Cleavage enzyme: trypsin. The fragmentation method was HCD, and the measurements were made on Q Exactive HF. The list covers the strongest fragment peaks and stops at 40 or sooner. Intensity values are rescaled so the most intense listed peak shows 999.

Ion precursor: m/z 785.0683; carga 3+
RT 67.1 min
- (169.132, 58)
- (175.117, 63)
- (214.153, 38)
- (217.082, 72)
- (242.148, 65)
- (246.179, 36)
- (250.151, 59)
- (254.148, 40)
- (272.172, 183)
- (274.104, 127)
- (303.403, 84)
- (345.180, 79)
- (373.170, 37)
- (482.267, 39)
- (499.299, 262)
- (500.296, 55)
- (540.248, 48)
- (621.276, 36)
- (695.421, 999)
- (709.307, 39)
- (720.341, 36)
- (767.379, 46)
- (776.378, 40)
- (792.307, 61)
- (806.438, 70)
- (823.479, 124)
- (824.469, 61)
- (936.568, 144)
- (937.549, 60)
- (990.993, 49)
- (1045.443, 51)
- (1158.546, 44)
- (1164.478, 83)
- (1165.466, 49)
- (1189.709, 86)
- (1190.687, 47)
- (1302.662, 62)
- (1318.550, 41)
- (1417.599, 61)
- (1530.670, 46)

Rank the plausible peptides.
SEGVGTC[Propionamide]SEKDPGVLQPVPLGGR
Confidence in the match: firm

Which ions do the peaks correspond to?
175.117 = y1+ | 214.153 = int. LQ-CO | 217.082 = b2+ | 242.148 = int. LQ | 250.151 = y5++ | 254.148 = int. PGV | 274.104 = b3+ | 373.170 = b4+ | 482.267 = y5-NH3+ | 499.299 = y5+ | 695.421 = y7+ | 709.307 = b14++ | 792.307 = b8+ | 806.438 = y8-NH3+ | 823.479 = y8+ | 936.568 = y9+ | 990.993 = y19++ | 1164.478 = b11+ | 1189.709 = y12+ | 1318.550 = b13+ | 1417.599 = b14+